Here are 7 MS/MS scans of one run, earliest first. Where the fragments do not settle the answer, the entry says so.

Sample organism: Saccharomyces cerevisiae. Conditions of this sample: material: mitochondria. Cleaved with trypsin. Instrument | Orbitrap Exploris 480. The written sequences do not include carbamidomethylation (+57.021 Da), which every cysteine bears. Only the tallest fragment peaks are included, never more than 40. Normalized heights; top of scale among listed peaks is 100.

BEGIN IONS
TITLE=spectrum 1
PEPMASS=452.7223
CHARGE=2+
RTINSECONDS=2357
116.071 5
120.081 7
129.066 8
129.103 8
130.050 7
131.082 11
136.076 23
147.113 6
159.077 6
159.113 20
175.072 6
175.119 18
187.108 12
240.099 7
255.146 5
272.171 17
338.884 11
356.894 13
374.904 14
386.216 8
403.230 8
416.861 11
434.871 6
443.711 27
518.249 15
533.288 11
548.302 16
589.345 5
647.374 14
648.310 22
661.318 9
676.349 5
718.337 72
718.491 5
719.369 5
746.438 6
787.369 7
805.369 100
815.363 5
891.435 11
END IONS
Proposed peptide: VSGE[+14.0157]DVER, 85%
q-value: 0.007
Protein match: 2-oxoglutarate dehydrogenase, mitochondrial (KGD1, P20967)
Observed mass: 903.430 Da
Labelled peaks: 159.113 a2, 175.119 y1, 187.108 b2, 403.230 y3, 661.318 y5, 718.337 y6, 805.369 y7

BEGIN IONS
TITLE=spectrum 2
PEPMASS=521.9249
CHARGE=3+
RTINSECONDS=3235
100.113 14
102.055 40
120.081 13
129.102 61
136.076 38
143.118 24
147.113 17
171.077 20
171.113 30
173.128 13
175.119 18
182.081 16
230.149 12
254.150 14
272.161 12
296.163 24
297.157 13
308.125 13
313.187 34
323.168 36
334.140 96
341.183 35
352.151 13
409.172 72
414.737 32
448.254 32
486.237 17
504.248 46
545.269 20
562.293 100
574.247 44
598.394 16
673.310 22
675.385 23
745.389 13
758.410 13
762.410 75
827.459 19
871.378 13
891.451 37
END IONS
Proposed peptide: TKN[+0.9840]DNVESLNSSVR, 50%; else TKNDN[+0.9840]VESLNSSVR, 50%
These differ only in where the modification sits.
Protein match: Large ribosomal subunit protein mL43 (MRPL51, Q06090)
Observed mass: 1562.753 Da
Labelled peaks, assuming the first: 102.055 imm(E), 175.119 y1, 230.149 b2, 448.254 y4, 545.269 y5-NH3, 562.293 y5, 574.247 b5, 673.310 b6, 675.385 y6, 745.389 y7-NH3, 762.410 y7, 871.378 b8-H2O, 891.451 y8

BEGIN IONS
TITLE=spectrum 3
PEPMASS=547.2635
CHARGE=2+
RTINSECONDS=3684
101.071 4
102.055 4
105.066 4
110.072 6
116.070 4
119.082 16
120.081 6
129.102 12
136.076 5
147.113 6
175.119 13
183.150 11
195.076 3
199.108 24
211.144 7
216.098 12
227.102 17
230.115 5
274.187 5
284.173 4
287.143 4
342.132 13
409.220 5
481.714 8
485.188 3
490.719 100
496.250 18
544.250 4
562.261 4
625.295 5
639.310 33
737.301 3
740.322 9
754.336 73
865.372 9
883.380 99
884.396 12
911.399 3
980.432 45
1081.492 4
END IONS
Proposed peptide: LPEDE[+14.0157]SYAR, 75%; else LPED[+14.0157]ESYAR, 10%
These differ only in where the modification sits.
Protein match: Cytochrome b-c1 complex subunit 7, mitochondrial (QCR7, P00128)
Observed mass: 1092.512 Da
Labelled peaks, assuming the first: 102.055 imm(E), 136.076 imm(Y), 175.119 y1, 183.150 a2, 199.108 PE-CO internal, 211.144 b2, 227.102 PE internal, 342.132 PED internal, 409.220 y3, 481.714 y8-H2O++, 485.188 PEDE[+14.0157] internal, 490.719 y8++, 496.250 y4, 639.310 y5, 754.336 y6, 865.372 y7-H2O, 883.380 y7, 980.432 y8

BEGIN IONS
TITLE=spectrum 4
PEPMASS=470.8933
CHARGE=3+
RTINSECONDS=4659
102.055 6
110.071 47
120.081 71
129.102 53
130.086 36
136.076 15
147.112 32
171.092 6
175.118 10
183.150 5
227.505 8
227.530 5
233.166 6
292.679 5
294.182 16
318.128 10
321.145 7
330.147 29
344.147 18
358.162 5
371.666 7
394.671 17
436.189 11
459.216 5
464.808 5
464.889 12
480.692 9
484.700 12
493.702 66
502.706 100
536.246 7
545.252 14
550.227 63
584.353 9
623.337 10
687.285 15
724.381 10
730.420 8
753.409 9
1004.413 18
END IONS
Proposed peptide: [+27.9949]-SRYDHTTDIFK, 70%; else S[+27.9949]RYDHTTDIFK, 10%
These differ only in where the modification sits.
Observed mass: 1409.658 Da
Labelled peaks, assuming the first: 110.071 imm(H), 120.081 imm(F), 129.102 y1-H2O, 130.086 y1-NH3, 136.076 imm(Y), 147.112 y1, 294.182 y2, 318.128 TTD internal, 344.147 b5++, 394.671 b6++, 436.189 b7-H2O++, 464.889 precursor-H2O+++, 493.702 b8-H2O++, 502.706 b8++, 550.227 b4, 623.337 y5, 687.285 b5, 724.381 y6, 1004.413 b8

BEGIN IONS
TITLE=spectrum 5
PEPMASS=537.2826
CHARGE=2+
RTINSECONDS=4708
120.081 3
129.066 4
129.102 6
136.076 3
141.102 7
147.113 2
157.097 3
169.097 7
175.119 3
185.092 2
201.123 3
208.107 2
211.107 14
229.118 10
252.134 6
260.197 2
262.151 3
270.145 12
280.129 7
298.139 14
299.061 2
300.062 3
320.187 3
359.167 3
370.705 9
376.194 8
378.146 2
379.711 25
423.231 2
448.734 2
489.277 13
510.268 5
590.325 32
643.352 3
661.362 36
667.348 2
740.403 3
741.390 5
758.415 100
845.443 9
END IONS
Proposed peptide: [+27.9949]-LSSPATLNSR, 85%
Protein match: Trypsin (P00761)
Observed mass: 1072.551 Da
Labelled peaks: 141.102 PA-CO internal, 157.097 SP-CO internal, 169.097 PA internal, 175.119 y1, 185.092 SP internal, 201.123 a2, 211.107 b2-H2O, 229.118 b2, 252.134 PAT-H2O internal, 262.151 y2, 270.145 PAT internal, 298.139 b3-H2O, 359.167 y3-NH3, 370.705 y7-H2O++, 376.194 y3, 379.711 y7++, 423.231 y8++, 489.277 y4, 590.325 y5, 643.352 y6-H2O, 661.362 y6, 740.403 y7-H2O, 741.390 y7-NH3, 758.415 y7, 845.443 y8

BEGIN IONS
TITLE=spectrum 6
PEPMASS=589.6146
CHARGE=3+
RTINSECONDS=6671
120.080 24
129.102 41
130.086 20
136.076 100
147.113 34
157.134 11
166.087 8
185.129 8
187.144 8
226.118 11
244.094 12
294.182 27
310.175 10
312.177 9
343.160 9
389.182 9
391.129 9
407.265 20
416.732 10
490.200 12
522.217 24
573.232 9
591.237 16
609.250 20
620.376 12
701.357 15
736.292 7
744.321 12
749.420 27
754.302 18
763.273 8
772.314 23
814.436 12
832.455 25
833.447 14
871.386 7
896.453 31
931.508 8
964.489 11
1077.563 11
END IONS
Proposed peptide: [+27.9949]-SKYDSYVM[+15.9949]ENVLFK, 90%
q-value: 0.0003
Protein match: Probable 2-methylcitrate dehydratase (PDH1, Q12428)
Observed mass: 1765.822 Da
Labelled peaks: 120.080 imm(F), 129.102 y1-H2O, 130.086 y1-NH3, 136.076 imm(Y), 147.113 y1, 226.118 b2-H2O, 244.094 EN internal, 294.182 y2, 343.160 ENV internal, 389.182 b3-H2O, 391.129 M[+15.9949]EN internal, 407.265 y3, 490.200 VM[+15.9949]EN internal, 522.217 b4, 591.237 b5-H2O, 609.250 b5, 620.376 y5, 744.321 a6, 749.420 y6, 754.302 b6-H2O, 772.314 b6, 832.455 y7-CH4SO, 871.386 b7, 896.453 y7

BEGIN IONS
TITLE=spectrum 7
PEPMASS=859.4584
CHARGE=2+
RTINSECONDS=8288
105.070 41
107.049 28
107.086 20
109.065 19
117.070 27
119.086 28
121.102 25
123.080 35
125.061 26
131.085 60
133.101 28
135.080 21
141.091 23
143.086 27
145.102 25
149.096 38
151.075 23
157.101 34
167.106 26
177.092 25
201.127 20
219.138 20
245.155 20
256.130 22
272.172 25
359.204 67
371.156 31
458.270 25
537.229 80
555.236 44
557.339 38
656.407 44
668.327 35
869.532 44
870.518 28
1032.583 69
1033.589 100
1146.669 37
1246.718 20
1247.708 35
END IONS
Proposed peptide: [+27.9949]-NLDTTLYNVVVVSPR, 90%
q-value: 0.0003
Protein match: External NADH-ubiquinone oxidoreductase 1, mitochondrial (NDE1, P40215)
Observed mass: 1716.902 Da
Labelled peaks: 256.130 b2, 272.172 y2, 359.204 y3, 371.156 b3, 458.270 y4, 555.236 b5-H2O, 557.339 y5, 656.407 y6, 668.327 b6-H2O, 869.532 y8, 1032.583 y9, 1246.718 y11